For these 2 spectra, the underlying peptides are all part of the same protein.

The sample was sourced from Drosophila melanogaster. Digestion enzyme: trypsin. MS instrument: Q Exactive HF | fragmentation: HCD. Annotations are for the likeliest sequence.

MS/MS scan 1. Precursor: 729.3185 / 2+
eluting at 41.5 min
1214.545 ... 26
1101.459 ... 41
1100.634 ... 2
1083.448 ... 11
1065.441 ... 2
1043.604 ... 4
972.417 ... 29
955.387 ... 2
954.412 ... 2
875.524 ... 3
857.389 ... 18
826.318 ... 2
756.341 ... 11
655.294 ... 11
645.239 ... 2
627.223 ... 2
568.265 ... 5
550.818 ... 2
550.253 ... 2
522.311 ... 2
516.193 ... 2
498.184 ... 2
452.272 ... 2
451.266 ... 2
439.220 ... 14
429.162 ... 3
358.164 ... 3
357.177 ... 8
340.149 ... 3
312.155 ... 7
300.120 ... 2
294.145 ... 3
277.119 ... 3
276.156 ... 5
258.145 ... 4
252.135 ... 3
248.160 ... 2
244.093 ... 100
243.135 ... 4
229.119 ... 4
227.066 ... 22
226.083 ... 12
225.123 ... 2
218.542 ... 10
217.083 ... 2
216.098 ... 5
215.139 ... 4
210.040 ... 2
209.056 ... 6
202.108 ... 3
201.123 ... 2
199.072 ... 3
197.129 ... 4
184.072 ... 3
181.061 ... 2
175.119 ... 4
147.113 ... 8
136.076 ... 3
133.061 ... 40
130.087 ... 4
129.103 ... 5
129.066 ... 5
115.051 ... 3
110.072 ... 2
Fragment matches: 147.113 = y1 +K, 276.156 = y2 +E, 439.220 = y3 +Y, 568.265 = y4 +E, 655.294 = y5 +S, 756.341 = y6 +T, 857.389 = y7 +T, 972.417 = y8 +D, 1101.459 = y9 +E, 1214.545 = y10 +I, 244.093 = b2 +DQ, 357.177 = b3 +I, 129.103 = y1-H2O, 130.087 = y1-NH3, 258.145 = y2-H2O, 550.253 = y4-H2O, 954.412 = y8-H2O, 955.387 = y8-NH3, 1083.448 = y9-H2O, 226.083 = b2-H2O, 227.066 = b2-NH3, 340.149 = b3-NH3, 216.098 = a2, 199.072 = internal DT-H2O, 215.139 = internal IE-CO, 217.083 = internal DT, 225.123 = internal IE-H2O, 243.135 = internal IE, 358.164 = internal IED, 136.076 = imm(Y)
Peptide: DQIEDTTSEYEK (confidence 99%)

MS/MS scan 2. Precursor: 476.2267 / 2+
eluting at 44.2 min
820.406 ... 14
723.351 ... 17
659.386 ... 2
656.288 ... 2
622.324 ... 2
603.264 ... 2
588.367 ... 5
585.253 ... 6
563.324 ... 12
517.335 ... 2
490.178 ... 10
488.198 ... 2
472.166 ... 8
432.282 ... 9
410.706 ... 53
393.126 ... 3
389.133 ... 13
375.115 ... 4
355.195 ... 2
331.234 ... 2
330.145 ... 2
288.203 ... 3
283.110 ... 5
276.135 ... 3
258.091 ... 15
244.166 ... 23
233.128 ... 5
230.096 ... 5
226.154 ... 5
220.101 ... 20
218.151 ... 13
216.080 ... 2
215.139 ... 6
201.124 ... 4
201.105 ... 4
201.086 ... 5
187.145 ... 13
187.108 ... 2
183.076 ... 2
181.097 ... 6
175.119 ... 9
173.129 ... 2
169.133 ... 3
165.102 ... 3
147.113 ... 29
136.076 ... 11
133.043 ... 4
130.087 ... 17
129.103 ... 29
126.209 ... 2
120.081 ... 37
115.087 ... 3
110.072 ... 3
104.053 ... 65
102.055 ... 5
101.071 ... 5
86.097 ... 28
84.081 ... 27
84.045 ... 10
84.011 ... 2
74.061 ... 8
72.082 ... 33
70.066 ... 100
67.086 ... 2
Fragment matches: 147.113 = y1 +K, 218.151 = y2 +A, 331.234 = y3 +I, 432.282 = y4 +T, 563.324 = y5 +M, 723.351 = y6 +C[+57.0215], 820.406 = y7 +P, 410.706 = y7 2+, 389.133 = b3 +MPC[+57.0215], 129.103 = y1-H2O, 130.087 = y1-NH3, 201.124 = y2-NH3, 201.105 = a2, 187.145 = internal TI-CO, 215.139 = internal TI, 230.096 = internal PC[+57.0215]-CO, 258.091 = internal PC[+57.0215], 375.115 = internal C[+57.0215]MT-H2O, 393.126 = internal C[+57.0215]MT, 490.178 = internal PC[+57.0215]MT, 603.264 = internal PC[+57.0215]MTI, 70.066 = imm(P), 74.061 = imm(T), 84.081 = imm(K-NH3), 86.097 = imm(L/I), 104.053 = imm(M), 133.043 = imm(C(cam))
Peptide: MPC[+57.0215]MTIAK (confidence 99%)

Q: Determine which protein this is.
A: Heat shock protein 60A (Hsp60A, O02649).

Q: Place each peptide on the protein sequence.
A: DQIEDTTSEYEK (372-383), MPCMTIAK (470-477).

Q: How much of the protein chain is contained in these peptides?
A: The covered part amounts to 20 of 573 residues (3%).